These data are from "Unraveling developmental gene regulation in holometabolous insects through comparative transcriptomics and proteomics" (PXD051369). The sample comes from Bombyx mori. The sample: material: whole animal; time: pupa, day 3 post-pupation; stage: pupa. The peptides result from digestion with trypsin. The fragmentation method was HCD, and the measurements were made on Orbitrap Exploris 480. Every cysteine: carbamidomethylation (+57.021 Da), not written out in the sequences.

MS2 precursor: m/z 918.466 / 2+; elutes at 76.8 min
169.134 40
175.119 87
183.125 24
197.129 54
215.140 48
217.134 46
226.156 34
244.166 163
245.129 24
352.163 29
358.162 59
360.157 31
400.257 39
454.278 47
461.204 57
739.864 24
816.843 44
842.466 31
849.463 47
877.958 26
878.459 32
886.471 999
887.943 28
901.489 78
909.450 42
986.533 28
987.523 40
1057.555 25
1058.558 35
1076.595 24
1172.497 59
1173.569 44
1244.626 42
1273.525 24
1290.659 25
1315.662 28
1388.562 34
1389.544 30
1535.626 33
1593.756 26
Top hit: [Delta:H(2)C(2)]-RGEIMM[Oxidation]YANQQLLAR - unlikely; else [Delta:H(2)C(2)]-RGEIM[Oxidation]MYANQQLLAR - unlikely
Neutral mass: 1834.917 Da
Assignments (best match): 886.471 -> precursor-CH4SO 2+; 175.119 -> y1; 909.450 -> precursor-H2O 2+; 352.163 -> b3-NH3; 1290.659 -> y11-CH4SO; 1076.595 -> y9; 183.125 -> b1